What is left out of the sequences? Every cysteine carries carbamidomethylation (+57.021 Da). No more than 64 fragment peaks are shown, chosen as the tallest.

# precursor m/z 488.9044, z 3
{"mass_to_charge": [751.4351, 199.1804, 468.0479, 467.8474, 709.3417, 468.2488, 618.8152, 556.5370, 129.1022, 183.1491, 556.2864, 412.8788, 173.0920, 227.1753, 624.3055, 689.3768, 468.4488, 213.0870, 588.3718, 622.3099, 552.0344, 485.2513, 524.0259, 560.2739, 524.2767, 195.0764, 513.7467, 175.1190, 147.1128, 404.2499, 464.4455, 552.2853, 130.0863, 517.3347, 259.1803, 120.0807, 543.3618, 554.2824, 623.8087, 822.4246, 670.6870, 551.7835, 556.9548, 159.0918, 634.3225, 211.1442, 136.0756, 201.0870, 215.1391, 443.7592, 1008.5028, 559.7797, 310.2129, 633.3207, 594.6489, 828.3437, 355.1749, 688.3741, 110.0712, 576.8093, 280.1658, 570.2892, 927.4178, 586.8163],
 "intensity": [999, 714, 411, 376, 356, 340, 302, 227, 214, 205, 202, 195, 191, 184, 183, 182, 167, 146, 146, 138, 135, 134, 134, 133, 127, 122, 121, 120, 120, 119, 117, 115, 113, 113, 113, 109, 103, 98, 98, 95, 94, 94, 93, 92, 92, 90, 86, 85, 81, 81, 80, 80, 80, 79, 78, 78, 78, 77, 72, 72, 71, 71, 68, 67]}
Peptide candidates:
1) [Delta:H(2)C(2)]-SSQQWISHYFR: favoured
Neutral mass: 1463.691 Da
Identified fragments:
imm. H	110.07
imm. F	120.08
imm. Y	136.08
imm. W	159.09
a2	173.09
y1	175.12
b2	201.09
y5 2+	355.17
y3	485.25
QQWI internal	556.29
y8-H2O 2+	559.78
y8-NH3 2+	560.27
y4	622.31
y9-H2O 2+	623.81
y9-NH3 2+	624.31
y5	709.34
y6	822.42
y7	1008.50

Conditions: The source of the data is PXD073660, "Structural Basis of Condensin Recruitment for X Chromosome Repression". Sample species: Caenorhabditis elegans. Sample conditions: treatment: BS3 cross-linking; dose: 0.5 mM BS3; extract: in-gel trypsin digest of cross-linked bands. Digest: trypsin. Instrument = Orbitrap Ascend.